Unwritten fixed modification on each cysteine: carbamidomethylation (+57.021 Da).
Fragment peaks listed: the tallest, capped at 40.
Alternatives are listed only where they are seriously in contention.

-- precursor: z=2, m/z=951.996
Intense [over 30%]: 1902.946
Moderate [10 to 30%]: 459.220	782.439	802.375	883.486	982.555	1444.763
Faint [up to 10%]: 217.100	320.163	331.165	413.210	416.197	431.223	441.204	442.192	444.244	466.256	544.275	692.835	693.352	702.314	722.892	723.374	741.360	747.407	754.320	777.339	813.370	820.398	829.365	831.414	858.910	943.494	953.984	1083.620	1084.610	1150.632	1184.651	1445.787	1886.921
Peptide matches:
* LSGSNPYTTVTPQIIN[Ammonia-loss]SK (prob. 35%)
Observed mass: 1901.977 Da
Peaks accounted for: 331.165 [y3], 431.223 [a5], 441.204 [b5-H2O], 442.192 [b5-NH3], 444.244 [y4], 459.220 [b5], 702.314 [b7-NH3], 722.892 [y13 2+], 782.439 [y7], 802.375 [b8-H2O], 883.486 [y8], 943.494 [precursor-NH3 2+], 982.555 [y9], 1083.620 [y10], 1184.651 [y11], 1444.763 [y13]

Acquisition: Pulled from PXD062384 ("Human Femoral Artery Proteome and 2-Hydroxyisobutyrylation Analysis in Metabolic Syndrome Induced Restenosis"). Origin (species): Homo sapiens. For digestion, trypsin was used. The instrument was timsTOF Pro. Where isotope peaks gave a fragment's charge, it was converted to its singly charged m/z.